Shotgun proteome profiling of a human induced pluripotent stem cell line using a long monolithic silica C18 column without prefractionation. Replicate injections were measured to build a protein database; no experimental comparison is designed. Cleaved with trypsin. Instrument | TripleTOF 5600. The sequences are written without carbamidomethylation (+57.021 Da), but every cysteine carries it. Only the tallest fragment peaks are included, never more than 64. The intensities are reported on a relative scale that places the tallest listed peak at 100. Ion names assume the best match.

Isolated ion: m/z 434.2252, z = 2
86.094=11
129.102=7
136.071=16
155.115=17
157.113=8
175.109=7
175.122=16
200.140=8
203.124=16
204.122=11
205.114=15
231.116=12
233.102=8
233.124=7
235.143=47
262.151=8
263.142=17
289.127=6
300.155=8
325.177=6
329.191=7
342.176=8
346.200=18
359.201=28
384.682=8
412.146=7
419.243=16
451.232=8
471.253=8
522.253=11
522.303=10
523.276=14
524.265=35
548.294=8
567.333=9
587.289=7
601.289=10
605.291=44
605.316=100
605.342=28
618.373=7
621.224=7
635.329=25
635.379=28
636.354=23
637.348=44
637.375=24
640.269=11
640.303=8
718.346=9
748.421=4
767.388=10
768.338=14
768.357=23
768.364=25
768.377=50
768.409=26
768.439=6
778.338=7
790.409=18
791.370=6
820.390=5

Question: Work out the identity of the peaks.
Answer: 175.122 = y_1+ | 419.243 = y_3+ | 548.294 = y_4+ | 605.316 = y_5+ | 768.377 = y_6+ | 263.142 = b_2+ | 587.289 = y_5-H2O+ | 235.143 = a_2+

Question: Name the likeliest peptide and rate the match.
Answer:
1. VYGELMR (99%)

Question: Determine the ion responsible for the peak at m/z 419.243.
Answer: m/z 419.243 = y_3+; the last 3 residues (LMR), charge 1+.

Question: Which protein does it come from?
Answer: Formin-binding protein 1-like (FNBP1L, Q5T0N5), residues 97 to 103.